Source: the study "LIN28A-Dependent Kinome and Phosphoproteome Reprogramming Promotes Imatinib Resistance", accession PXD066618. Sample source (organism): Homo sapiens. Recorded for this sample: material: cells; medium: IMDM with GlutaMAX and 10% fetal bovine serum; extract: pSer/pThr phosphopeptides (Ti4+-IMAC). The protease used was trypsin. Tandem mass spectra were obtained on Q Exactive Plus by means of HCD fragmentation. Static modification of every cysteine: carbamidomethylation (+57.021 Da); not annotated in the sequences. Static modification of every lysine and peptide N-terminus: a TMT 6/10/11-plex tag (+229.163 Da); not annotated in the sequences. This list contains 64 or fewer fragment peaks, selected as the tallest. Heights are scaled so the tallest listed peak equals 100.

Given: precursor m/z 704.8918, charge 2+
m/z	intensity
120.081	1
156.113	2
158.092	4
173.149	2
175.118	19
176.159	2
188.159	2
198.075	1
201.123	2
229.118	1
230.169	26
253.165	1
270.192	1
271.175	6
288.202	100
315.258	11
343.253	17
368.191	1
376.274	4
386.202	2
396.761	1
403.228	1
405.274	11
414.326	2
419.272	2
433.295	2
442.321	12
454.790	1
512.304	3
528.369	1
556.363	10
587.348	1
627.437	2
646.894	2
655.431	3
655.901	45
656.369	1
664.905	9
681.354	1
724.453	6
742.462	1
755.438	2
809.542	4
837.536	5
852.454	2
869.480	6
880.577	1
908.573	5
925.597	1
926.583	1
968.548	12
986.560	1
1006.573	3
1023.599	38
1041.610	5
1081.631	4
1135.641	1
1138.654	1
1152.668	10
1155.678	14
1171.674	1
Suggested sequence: IVNVS(ph)LADLR
Match probability: 0.99
Mods: phosphorylation on S5
Formula: C56[13C]4H107N15[15N]O20P
Monoisotopic mass: 1407.7690 Da
Precursor mass error: +0.1 ppm
Bonds covered: 8 of 9
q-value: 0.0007
Order not fixed by the main ion series: L6-A7
Fragment assignments: y2 (288.202) | prec-H3PO4^2 (655.901) | b8-H3PO4 (1023.599) | tag ion (230.169) | y1 (175.118) | b1 (343.253) | y9-H3PO4 (968.548) | b2 (442.321) | a1 (315.258) | b3 (556.363) | b5-H3PO4 (724.453) | y2-NH3 (271.175) | y8-H3PO4 (869.480) | b7-H3PO4 (908.573) | b6-H3PO4 (837.536) | y1-NH3 (158.092) | b4 (655.431) | y7-H3PO4 (755.438) | a4 (627.437) | a2 (414.326) | y3-NH3 (386.202) | internal DL-CO (201.123) | y6-H3PO4 (656.369) | a3 (528.369) | y5 (587.348) | y2-H2O (270.192) | y3 (403.228) | internal DL (229.118)